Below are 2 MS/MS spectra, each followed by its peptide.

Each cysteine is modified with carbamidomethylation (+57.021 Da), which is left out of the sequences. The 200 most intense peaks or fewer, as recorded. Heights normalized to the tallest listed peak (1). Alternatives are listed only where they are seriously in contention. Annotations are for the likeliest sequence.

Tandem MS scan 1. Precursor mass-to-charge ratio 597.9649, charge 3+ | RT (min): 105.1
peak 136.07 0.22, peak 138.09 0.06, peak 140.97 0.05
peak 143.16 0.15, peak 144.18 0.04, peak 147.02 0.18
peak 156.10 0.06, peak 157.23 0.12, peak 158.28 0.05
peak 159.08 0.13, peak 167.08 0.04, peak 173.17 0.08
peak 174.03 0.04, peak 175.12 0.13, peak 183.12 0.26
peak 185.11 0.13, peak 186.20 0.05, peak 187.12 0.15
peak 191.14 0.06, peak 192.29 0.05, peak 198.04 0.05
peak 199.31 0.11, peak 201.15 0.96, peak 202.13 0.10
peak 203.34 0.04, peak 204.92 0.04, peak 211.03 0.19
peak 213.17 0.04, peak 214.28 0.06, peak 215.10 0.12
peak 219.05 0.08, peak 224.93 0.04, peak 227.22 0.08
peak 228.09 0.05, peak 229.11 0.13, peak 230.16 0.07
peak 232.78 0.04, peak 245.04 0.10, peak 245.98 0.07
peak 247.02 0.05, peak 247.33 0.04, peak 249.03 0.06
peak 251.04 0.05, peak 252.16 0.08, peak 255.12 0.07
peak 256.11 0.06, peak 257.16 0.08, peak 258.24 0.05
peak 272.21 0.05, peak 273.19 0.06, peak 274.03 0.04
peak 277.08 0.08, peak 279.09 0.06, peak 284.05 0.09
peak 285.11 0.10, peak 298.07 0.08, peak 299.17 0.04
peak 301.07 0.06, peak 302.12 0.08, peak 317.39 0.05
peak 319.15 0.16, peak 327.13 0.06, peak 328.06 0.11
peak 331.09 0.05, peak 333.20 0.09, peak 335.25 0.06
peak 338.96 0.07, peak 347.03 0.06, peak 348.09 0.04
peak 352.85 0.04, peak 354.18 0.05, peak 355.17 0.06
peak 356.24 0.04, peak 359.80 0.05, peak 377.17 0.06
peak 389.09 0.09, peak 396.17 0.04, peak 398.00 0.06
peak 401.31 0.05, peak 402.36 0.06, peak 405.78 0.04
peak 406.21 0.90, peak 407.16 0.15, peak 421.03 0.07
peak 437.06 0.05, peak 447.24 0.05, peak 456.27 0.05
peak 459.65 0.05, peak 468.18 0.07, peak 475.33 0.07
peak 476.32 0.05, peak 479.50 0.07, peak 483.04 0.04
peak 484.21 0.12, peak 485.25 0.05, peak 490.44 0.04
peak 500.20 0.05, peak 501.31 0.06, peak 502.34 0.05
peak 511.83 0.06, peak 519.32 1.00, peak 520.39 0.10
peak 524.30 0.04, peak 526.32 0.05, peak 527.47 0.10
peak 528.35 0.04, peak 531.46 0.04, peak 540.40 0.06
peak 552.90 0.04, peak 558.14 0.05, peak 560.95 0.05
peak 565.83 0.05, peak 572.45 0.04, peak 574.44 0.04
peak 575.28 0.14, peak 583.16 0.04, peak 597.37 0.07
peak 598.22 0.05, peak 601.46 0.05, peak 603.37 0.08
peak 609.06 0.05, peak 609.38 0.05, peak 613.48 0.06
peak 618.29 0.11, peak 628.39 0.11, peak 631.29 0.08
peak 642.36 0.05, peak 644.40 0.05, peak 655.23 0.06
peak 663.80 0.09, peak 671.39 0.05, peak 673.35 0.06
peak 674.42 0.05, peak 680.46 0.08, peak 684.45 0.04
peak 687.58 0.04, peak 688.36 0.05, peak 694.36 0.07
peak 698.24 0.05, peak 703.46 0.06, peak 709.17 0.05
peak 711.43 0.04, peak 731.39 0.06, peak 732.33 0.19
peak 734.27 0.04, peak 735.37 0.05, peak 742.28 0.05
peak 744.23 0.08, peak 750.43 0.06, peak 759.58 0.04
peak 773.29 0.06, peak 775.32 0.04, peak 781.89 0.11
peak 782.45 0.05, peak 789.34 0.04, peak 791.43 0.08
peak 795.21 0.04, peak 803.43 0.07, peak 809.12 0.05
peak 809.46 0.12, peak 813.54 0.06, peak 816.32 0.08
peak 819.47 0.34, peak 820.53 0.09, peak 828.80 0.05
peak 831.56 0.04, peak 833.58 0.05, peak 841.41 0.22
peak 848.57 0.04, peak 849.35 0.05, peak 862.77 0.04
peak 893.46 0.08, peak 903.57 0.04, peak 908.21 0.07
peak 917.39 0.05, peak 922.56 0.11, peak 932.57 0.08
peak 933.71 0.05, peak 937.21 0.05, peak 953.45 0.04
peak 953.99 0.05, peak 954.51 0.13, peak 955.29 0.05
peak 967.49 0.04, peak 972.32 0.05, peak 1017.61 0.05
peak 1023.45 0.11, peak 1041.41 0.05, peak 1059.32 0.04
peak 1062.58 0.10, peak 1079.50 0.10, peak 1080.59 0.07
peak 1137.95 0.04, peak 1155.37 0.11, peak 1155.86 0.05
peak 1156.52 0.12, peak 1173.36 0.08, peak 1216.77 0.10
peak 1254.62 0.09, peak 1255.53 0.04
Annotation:
175.12: y1 +R
319.15: y3 +SG
406.21: y4 +S
519.32: y5 +L
618.29: y6 +V
732.33: y7 +N
819.47: y8 +S
932.57: y9 +L
1079.50: y10 +F
1216.77: y11 +H
781.89: y14^2 +SMQ
229.11: b2 +EV
447.24: b4 +SM
575.28: b5 +Q
215.10: y2-NH3
1062.58: y10-NH3
211.03: b2-H2O
298.07: b3-H2O
841.41: b7-H2O
1156.52: b10-NH3
1254.62: b11-H2O
201.15: a2
407.16: y4 13C
520.39: y5 13C
820.53: y8 13C
933.71: y9 13C
1080.59: y10 13C
1255.53: b11-H2O 13C
Sequence: EVSMQHFLSNVLSSGR isolated at M+1 (high, 99%)

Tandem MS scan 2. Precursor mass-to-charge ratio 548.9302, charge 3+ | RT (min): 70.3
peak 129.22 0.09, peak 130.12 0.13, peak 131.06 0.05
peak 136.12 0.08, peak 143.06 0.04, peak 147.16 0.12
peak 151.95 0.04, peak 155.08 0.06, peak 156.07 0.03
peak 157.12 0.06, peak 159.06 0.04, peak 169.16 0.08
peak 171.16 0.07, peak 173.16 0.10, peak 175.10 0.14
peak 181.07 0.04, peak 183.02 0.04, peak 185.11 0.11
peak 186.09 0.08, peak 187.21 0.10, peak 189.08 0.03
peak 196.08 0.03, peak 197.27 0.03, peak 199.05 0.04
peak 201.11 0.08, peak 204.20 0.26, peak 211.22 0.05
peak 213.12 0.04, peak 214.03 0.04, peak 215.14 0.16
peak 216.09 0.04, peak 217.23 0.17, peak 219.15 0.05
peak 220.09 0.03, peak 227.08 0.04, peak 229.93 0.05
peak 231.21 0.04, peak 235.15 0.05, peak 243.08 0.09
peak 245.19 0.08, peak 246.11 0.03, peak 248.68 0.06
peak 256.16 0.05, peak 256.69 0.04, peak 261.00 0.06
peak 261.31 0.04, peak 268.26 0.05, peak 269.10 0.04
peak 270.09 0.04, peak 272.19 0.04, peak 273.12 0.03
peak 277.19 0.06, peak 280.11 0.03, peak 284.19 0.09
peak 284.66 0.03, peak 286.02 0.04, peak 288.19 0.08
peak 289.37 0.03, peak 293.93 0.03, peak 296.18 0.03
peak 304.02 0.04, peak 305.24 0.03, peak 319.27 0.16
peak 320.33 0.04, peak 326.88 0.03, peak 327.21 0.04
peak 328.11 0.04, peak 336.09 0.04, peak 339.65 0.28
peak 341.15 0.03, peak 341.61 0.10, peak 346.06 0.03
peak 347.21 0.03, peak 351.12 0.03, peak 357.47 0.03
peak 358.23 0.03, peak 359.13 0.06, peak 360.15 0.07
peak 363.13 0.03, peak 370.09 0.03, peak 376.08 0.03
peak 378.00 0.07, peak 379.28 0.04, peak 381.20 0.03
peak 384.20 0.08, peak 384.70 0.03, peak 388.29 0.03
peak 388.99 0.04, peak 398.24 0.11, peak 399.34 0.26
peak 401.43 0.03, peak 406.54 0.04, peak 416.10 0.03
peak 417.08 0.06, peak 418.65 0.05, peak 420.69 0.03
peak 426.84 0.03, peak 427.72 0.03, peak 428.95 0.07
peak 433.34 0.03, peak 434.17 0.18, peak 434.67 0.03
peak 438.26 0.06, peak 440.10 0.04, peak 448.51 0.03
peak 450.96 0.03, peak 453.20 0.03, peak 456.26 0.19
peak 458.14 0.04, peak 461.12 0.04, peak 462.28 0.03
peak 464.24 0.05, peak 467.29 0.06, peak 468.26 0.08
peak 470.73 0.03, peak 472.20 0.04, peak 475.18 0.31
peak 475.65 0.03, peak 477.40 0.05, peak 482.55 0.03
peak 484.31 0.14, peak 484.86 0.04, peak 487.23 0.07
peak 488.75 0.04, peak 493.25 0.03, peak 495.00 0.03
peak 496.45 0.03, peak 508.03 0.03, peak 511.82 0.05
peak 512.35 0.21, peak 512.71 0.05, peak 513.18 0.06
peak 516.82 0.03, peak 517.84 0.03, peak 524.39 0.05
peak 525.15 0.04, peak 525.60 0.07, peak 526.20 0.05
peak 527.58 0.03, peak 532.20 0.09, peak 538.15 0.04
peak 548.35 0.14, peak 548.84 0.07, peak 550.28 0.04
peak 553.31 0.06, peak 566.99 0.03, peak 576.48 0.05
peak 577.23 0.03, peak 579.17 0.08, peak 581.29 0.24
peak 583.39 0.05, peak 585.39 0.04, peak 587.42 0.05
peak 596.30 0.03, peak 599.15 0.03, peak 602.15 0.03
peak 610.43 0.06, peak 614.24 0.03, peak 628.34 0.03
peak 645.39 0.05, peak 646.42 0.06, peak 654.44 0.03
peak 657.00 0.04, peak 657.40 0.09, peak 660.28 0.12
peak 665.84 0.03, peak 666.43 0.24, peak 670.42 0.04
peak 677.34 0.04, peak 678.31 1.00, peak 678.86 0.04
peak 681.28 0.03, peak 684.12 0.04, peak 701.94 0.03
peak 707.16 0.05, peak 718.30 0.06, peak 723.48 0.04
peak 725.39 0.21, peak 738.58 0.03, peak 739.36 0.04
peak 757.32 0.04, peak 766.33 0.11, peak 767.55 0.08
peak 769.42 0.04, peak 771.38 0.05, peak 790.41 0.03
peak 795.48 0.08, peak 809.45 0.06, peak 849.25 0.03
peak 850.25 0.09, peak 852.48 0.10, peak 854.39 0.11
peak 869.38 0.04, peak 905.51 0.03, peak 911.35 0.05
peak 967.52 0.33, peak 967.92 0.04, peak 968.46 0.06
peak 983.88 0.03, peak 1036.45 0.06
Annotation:
147.16: y1 +K
204.20: y2 +G
319.27: y3 +D
434.17: y4 +D
581.29: y5 +F
678.31: y6 +P
339.65: y6^2
850.25: y8 +GD
1036.45: y10 +GE
766.33: y14^2
243.08: b2 +LE
399.34: b3 +R
512.35: b4 +L
666.43: b6 +PG
795.48: b7 +E
398.24: b7^2
852.48: b8 +G
967.52: b9 +D
129.22: y1-H2O
130.12: y1-NH3
475.18: b9-H2O^2
215.14: a2
484.31: b9^2 or a4
Sequence: LERLPGEGDPFDDGK (high, 99%)

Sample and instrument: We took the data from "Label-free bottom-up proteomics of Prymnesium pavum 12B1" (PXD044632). In terms of species, the sample is from Prymnesium parvum. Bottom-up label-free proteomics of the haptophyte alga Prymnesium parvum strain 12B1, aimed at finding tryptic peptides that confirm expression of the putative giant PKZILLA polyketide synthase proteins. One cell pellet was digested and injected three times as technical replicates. The sample: strain: 12B1; material: lyophilized cell pellet; extract: tryptic peptides (urea/SDS lysate). The proteins were cleaved with trypsin. Recorded with HCD fragmentation (instrument: Orbitrap Fusion). Expect fragment mass errors of up to 0.5 m/z.